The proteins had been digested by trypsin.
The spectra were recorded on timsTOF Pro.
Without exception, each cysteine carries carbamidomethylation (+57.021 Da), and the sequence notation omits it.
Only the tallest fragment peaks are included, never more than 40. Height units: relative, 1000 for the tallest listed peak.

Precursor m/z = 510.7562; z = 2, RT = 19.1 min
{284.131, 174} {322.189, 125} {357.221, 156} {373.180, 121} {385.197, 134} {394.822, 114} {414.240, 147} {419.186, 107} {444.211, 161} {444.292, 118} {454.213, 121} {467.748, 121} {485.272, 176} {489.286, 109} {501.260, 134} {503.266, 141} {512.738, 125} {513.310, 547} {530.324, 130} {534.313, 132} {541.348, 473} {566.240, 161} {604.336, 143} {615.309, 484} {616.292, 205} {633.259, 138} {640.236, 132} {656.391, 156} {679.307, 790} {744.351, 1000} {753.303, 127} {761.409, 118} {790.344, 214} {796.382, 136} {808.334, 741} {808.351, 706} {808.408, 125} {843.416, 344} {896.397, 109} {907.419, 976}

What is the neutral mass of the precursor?
In daltons, 1019.498, from (m/z − 1.00728) × 2.

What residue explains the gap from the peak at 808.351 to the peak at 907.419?
The interval measures 99.068 and matches valine (V), residue mass 99.068.

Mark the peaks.
ion	m/z
y3	419.19
y5	679.31
y6	808.35
y7	907.42
y7++	454.21
y5-CH4SO	615.31
y6-CH4SO	744.35
y6-H2O	790.34
y7-CH4SO	843.42

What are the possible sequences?
IVELM(ox)DER
Chance of being right: 99%

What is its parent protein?
Valine--tRNA ligase (valS, Q57DG5), residues 348 to 355.

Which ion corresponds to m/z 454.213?
The annotation at m/z 454.213 is y7++, which stands for the last 7 residues (VELMDER), charge 2+.

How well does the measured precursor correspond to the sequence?
The theoretical value, m/z 510.7551, yields a relative error of +2.1 ppm.

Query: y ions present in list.
y3, y5, y6 and y7.